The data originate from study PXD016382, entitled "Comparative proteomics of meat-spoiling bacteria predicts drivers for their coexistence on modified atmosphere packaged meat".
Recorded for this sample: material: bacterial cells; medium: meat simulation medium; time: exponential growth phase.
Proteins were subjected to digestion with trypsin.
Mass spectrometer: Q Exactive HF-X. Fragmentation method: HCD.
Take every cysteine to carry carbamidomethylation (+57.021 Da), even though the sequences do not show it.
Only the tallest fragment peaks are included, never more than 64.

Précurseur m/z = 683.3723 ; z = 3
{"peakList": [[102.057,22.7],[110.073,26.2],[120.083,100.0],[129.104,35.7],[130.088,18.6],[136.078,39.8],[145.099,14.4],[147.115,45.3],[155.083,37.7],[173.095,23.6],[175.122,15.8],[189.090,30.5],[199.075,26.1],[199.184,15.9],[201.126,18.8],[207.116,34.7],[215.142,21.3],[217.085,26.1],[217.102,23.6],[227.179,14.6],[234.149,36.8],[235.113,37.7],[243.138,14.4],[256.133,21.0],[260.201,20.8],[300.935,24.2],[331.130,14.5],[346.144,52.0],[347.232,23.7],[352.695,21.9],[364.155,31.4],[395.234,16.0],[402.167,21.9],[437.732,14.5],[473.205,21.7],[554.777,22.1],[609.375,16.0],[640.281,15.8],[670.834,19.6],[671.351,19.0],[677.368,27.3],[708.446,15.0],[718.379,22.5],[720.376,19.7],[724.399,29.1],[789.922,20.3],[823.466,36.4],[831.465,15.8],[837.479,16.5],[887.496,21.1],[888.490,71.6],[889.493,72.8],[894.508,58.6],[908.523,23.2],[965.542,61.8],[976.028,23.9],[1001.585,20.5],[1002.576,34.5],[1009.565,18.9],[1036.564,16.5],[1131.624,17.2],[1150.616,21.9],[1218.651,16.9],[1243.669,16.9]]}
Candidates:
1. PGTITPHTSFTAEVYVLSK (99%)
Precursor error: +15.8 ppm
Share of listed intensity explained: 43%
Bonds covered: 14 of 18
Protein: Elongation factor Tu (tuf, A0A1D2KGU1)
Position in protein: 296-314
Species: Brochothrix thermosphacta
Observed mass: 2047.095 Da
Order not shown by the fragments: I4-T5, P6-H7, S9-F10, Y15-V16
Peaks accounted for:
mz,ion
120.083,imm F
888.490,y(16)-NH3 2+
147.115,y(1)
136.078,imm Y
155.083,b(2)
234.149,y(2)
129.104,y(1)-H2O
677.368,prec-H2O 3+
110.073,imm H
976.028,y(18) 2+
347.232,y(3)
908.523,y(8)
102.057,imm E
352.695,b(7) 2+
215.142,y(4)-NH3 2+
256.133,b(3)
789.922,y(14) 2+
720.376,b(14) 2+
670.834,b(13) 2+
1009.565,y(9)
130.088,y(1)-NH3
1243.669,y(11)
837.479,y(7)
609.375,y(5)
708.446,y(6)
437.732,b(9)-H2O 2+